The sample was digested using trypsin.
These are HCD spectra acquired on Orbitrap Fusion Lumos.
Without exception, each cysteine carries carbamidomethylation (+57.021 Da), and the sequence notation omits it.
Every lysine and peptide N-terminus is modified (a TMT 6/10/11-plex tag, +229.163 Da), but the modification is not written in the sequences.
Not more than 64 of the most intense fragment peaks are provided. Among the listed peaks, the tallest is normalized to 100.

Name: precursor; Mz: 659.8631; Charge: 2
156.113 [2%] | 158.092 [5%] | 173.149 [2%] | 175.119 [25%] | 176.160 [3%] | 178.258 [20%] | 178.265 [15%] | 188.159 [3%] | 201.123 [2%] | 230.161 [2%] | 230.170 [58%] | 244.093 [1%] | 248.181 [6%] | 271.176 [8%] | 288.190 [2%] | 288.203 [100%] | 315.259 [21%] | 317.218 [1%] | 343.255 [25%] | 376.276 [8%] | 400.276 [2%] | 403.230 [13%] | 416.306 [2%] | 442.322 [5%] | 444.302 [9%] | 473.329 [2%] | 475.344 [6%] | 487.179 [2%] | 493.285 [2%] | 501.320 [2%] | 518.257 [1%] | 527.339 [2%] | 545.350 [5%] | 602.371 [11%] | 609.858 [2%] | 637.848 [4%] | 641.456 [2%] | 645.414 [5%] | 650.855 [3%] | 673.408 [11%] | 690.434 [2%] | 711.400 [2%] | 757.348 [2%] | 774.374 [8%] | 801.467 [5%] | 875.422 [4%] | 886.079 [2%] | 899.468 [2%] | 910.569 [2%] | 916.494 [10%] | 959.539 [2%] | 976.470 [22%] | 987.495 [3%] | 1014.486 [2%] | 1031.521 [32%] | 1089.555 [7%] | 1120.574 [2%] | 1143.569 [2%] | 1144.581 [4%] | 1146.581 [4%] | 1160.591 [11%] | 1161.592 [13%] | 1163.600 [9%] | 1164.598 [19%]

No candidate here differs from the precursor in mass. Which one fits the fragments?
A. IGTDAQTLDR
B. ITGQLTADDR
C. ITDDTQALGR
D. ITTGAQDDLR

D.

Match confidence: 99%
Fragment assignments:
ion	m/z
y1-NH3	158.09
y1	175.12
whole tag	230.17
int. QD	244.09
y2-NH3	271.18
y2	288.20
a1	315.26
b1	343.26
y3	403.23
a2	416.31
b2	444.30
y4	518.26
b3-H2O	527.34
b3	545.35
b4	602.37
a5	645.41
precursor-H2O++	650.86
b5	673.41
y7-NH3	757.35
y7	774.37
b6	801.47
y8	875.42
b7-NH3	899.47
b7	916.49
y9	976.47
b8-NH3	1014.49
b8	1031.52